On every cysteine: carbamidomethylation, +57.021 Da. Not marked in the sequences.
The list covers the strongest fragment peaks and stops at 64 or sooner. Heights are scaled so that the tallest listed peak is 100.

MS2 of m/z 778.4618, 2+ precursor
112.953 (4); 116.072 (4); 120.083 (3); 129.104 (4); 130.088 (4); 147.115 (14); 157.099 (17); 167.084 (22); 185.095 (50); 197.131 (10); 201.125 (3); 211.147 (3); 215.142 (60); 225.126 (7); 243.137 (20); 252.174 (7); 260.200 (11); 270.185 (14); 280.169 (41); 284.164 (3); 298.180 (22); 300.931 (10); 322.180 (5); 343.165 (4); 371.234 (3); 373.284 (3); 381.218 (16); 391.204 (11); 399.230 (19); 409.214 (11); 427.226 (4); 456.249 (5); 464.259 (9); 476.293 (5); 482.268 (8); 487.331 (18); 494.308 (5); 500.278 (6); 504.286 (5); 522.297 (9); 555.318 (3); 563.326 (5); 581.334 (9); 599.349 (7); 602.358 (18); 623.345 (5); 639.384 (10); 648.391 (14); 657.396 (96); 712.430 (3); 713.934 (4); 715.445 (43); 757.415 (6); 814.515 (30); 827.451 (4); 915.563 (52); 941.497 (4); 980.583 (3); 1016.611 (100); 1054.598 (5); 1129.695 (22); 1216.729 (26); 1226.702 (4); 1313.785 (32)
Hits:
* ELPSITTVIDNIIK [0.99]
Theoretical neutral mass: 1554.8869 Da; Cleavages seen: 13 of 13; Organism: Carnobacterium divergens
Assigned peaks:
112.953 (4) [?]; 116.072 (4) [?]; 120.083 (3) [?]; 129.104 (4) [y1-18]; 130.088 (4) [y1-17]; 147.115 (14) [y1]; 157.099 (17) [internal PS-28]; 167.084 (22) [internal PS-18]; 185.095 (50) [internal PS]; 197.131 (10) [?]; 201.125 (3) [internal SI]; 211.147 (3) [internal LP]; 215.142 (60) [a2]; 225.126 (7) [b2-18]; 243.137 (20) [b2]; 252.174 (7) [?]; 260.200 (11) [y2]; 270.185 (14) [?]; 280.169 (41) [internal LPS-18]; 284.164 (3) [?]; 298.180 (22) [internal LPS]; 300.931 (10) [?]; 322.180 (5) [b3-18]; 343.165 (4) [internal IDN]; 371.234 (3) [?]; 373.284 (3) [y3]; 381.218 (16) [?]; 391.204 (11) [?]; 399.230 (19) [a4]; 409.214 (11) [b4-18]; 427.226 (4) [b4]; 456.249 (5) [internal IDNI]; 464.259 (9) [?]; 476.293 (5) [?]; 482.268 (8) [?]; 487.331 (18) [y4]; 494.308 (5) [?]; 500.278 (6) [internal PSITT]; 504.286 (5) [?]; 522.297 (9) [b5-18]; 555.318 (3) [?]; 563.326 (5) [?]; 581.334 (9) [?]; 599.349 (7) [internal PSITTV]; 602.358 (18) [y5]; 623.345 (5) [b6-18]; 639.384 (10) [?]; 648.391 (14) [y12-18(2+)]; 657.396 (96) [y12(2+)]; 712.430 (3) [?]; 713.934 (4) [y13(2+)]; 715.445 (43) [y6]; 757.415 (6) [?]; 814.515 (30) [y7]; 827.451 (4) [?]; 915.563 (52) [y8]; 941.497 (4) [?]; 980.583 (3) [?]; 1016.611 (100) [y9]; 1054.598 (5) [?]; 1129.695 (22) [y10]; 1216.729 (26) [y11]; 1226.702 (4) [?]; 1313.785 (32) [y12]

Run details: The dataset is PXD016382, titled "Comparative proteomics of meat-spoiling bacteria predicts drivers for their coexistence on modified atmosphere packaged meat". Sample details: material: bacterial cells; medium: meat simulation medium; time: exponential growth phase. Digested with trypsin. Peptides were fragmented with HCD and the spectra were recorded on Q Exactive HF-X.